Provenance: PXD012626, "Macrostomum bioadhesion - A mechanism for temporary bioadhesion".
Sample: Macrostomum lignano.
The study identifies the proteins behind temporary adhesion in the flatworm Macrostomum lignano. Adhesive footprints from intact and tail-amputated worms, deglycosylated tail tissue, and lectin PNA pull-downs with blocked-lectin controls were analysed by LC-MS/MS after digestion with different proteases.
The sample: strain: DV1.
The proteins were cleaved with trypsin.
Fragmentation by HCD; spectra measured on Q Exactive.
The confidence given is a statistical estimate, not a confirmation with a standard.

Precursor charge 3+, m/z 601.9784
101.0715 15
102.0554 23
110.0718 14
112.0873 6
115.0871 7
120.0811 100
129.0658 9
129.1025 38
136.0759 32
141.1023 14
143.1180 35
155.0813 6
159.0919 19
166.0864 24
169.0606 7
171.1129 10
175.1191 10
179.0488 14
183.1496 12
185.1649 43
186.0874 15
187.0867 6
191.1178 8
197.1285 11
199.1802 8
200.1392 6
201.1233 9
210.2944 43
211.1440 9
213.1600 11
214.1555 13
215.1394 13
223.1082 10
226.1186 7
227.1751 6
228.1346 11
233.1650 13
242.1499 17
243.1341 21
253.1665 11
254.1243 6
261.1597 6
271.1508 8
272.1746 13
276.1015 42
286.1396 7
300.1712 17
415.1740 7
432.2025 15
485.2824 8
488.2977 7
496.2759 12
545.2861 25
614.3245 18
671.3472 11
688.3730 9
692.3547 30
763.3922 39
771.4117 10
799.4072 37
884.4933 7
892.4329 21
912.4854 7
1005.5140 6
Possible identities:
1. NRLTEGQLEAFLRPC[+57.0215] [99%]
Monoisotopic mass: 1802.9098 Da; Mass error: +2.0 ppm; Intensity explained: 44%; Backbone bonds with an ion: 12 of 14; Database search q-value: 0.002; Protein: Uncharacterized protein (BOX15_Mlig031165g1, A0A267DNS2); Protein positions: 24-38; Species: Macrostomum lignano; Cleavage: one end was not made by the enzyme; Order not fixed by the main ion series: N1-R2, L3-T4
Matched peaks: 101.0715 imm. Q; 102.0554 imm. E; 112.0873 imm. R-NH3; 120.0811 imm. F; 179.0488 y1; 254.1243 b2-NH3; 271.1508 b2; 276.1015 y2; 415.1740 y3-NH3; 432.2025 y3; 485.2824 b4; 488.2977 internal AFLR; 545.2861 y4; 614.3245 b5; 671.3472 b6; 692.3547 y5; 763.3922 y6; 771.4117 a7; 799.4072 b7; 884.4933 a8; 892.4329 y7; 912.4854 b8; 1005.5140 y8